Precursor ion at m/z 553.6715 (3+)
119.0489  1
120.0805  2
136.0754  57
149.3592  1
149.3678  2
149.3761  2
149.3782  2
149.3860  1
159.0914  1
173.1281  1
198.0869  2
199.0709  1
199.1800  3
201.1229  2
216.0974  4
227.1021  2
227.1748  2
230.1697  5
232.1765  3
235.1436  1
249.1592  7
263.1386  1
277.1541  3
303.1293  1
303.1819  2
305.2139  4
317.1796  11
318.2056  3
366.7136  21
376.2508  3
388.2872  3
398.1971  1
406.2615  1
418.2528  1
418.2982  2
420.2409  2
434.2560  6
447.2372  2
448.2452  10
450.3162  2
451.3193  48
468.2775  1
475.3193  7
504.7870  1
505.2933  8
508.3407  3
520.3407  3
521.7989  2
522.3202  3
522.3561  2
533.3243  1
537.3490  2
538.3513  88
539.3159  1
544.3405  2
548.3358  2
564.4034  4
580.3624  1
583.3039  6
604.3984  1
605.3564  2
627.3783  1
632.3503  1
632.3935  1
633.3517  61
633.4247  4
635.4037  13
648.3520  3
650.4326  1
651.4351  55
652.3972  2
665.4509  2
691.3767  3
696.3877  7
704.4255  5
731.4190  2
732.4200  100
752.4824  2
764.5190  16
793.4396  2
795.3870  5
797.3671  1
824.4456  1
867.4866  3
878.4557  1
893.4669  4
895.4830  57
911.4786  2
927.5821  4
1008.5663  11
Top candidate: (tmtpro)-EAQVYILSK(tmtpro)
Confidence in the match: very strong
Other candidates: n/a
Calculated mass: 1657.9900 Da
Mass error: +1.6 ppm
Backbone bonds with an ion: 8 of 8
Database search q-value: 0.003
Protein: Elongation factor Tu, mitochondrial (TUFM, P49411)
Residues: 356-364
Fragment assignments:
136.0754	imm. Y
173.1281	LS-CO internal
199.1800	IL-CO internal
201.1229	LS internal
227.1748	IL internal
235.1436	VY-CO internal
249.1592	YI-CO internal
263.1386	VY internal
277.1541	YI internal
305.2139	intact tag
406.2615	a1
434.2560	b1
451.3193	y1
505.2933	b2
520.3407	y2-H2O
538.3513	y2
605.3564	a3
633.3517	b3
633.4247	y3-H2O
651.4351	y3
704.4255	a4
732.4200	b4
764.5190	y4
867.4866	a5
878.4557	b5-NH3
895.4830	b5
927.5821	y5
1008.5663	b6

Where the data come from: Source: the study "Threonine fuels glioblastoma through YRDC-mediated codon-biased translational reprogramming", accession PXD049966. The biological material was derived from Homo sapiens. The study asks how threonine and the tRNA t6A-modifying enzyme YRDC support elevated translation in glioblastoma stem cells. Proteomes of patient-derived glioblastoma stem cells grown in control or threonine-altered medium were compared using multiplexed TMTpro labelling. Experimental condition: strain: GSC456; material: glioblastoma stem cells; health: glioblastoma; fraction: 04. Peptides were produced with trypsin as the protease. The peptide ions were fragmented by HCD; the mass spectrometer was Orbitrap Fusion Lumos.